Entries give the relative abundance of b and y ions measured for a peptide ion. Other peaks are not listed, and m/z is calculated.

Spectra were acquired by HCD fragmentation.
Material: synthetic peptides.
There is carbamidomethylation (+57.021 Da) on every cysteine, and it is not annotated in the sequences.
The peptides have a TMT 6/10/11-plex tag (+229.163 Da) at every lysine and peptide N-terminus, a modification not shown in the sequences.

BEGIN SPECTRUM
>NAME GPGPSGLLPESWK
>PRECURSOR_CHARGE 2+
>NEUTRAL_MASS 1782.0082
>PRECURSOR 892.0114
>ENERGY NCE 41
287.192 7500 b1
376.276 7598 y1
441.266 3799 b3
562.355 3000 y2
623.356 300 y9^2
625.351 1700 b5
649.387 4199 y3
682.372 5698 b6
778.430 700 y4
795.456 7100 b7
875.482 10000 y5
908.540 3701 b8
988.567 1700 y6
1005.593 100 b9
1101.651 300 y7
1134.636 500 b10
1158.672 400 y8
1221.668 200 b11
1245.704 100 y9
1342.757 300 y10
1399.778 200 y11
1496.831 300 y12
END SPECTRUM

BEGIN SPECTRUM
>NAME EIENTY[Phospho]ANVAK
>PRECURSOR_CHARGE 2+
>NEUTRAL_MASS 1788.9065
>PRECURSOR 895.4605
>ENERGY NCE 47
359.213 10000 b1
376.276 4099 y1
447.313 2400 y2
472.297 2800 b2
546.381 700 y3
601.339 2500 b3
660.424 500 y4
715.382 1400 b4
731.461 400 y5
816.430 1200 b5
1244.540 200 b8
END SPECTRUM

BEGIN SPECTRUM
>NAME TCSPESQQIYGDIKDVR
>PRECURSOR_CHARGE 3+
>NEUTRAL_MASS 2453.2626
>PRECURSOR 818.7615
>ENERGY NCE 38
175.119 2700 y1
274.187 10000 y2
331.218 900 b1
389.214 300 y3
430.282 900 y5^2
491.249 1300 b2
578.281 3401 b3
597.838 200 y8^2
654.380 200 y9^2
718.409 100 y10^2
746.472 200 y4
782.438 100 y11^2
804.376 2500 b5
825.954 300 y12^2
859.556 1100 y5
891.408 1100 b6
939.002 400 y14^2
974.583 200 y6
982.518 100 y15^2
1019.467 1200 b7
1031.605 900 y7
1033.535 200 b14^2
1062.533 100 y16^2
1091.049 1300 b15^2
1140.583 300 b16^2
1147.525 900 b8
1194.668 1400 y8
1260.609 300 b9
1307.752 500 y9
1435.811 200 y10
1595.721 300 b12
END SPECTRUM

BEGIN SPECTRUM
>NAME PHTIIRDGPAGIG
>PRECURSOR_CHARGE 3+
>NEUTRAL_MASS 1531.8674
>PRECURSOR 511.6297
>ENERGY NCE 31
189.123 300 y2
283.168 200 b3^2
464.282 200 b2
531.817 100 b7^2
560.327 400 b8^2
644.372 900 b10^2
672.883 10000 b11^2
729.425 200 b12^2
855.468 100 y9
END SPECTRUM

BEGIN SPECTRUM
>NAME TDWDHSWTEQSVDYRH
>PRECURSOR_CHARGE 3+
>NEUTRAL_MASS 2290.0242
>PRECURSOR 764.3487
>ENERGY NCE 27
156.077 4827 y1
312.178 345 y2
442.709 4138 b5^2
446.245 2069 b2
475.241 7930 y3
486.225 6553 b6^2
579.264 2069 b7^2
590.268 1035 y4
629.788 1379 b8^2
660.802 690 y10^2
689.337 1035 y5
694.309 2759 b9^2
704.318 690 y11^2
747.351 5518 b4
758.339 10000 b10^2
772.847 1035 y12^2
776.369 2759 y6
801.855 690 b11^2
884.410 1724 b5
904.427 2413 y7
908.902 3447 b13^2
971.442 1035 b6
1033.470 2069 y8
1134.517 3103 y9
1320.597 1724 y10
1407.629 1035 y11
END SPECTRUM

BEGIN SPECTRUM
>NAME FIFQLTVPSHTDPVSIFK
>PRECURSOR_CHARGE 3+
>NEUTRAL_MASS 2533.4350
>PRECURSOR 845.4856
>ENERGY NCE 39
376.276 3601 y1
377.239 2500 b1
490.323 3799 b2
523.344 5298 y2
636.428 1700 y3
636.861 900 y9^2
637.391 3601 b3
723.460 4099 y4
728.904 800 y11^2
765.450 6001 b4
808.438 900 b12^2
822.529 900 y5
878.534 3999 b5
906.498 200 b14^2
919.581 10000 y6
979.581 5601 b6
1034.608 2200 y7
1078.650 1700 b7
1135.656 1100 y8
1262.735 500 b9
1456.800 600 y11
END SPECTRUM

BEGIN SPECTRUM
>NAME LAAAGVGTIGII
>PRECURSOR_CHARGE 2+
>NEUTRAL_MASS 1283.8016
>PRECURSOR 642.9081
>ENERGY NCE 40
132.102 500 y1
245.186 500 y2
343.254 1300 b1
414.291 2000 b2
415.292 200 y4
485.328 2400 b3
556.366 2800 b4
613.387 10000 b5
712.456 4500 b6
769.477 4299 b7
870.525 4500 b8
871.525 2000 y10
983.609 400 b9
1040.630 1600 b10
END SPECTRUM

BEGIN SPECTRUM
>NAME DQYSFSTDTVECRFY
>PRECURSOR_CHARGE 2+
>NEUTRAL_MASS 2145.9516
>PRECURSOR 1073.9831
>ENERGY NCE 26
329.150 700 y2
345.197 10000 b1
473.256 4299 b2
485.251 800 y3
636.319 4700 b3
645.281 7598 y4
723.351 2600 b4
774.324 1200 y5
870.419 2200 b5
873.392 700 y6
909.912 1400 b13^2
957.452 1000 b6
974.440 8599 y7
1058.499 1100 b7
1089.467 600 y8
1173.526 6899 b8
1274.574 600 b9
1277.547 800 y10
1502.685 800 b11
1511.647 600 y12
END SPECTRUM

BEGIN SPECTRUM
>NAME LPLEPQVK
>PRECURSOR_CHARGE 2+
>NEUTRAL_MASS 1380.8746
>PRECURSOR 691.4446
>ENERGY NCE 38
343.254 10000 b1
350.731 700 y4^2
376.276 3000 y1
440.307 600 b2
475.344 1600 y2
520.321 400 y7^2
553.391 800 b3
603.403 500 y3
682.434 3101 b4
700.456 9502 y4
829.498 1000 y5
907.545 400 b6
942.582 300 y6
1006.613 200 b7
1039.635 4800 y7
END SPECTRUM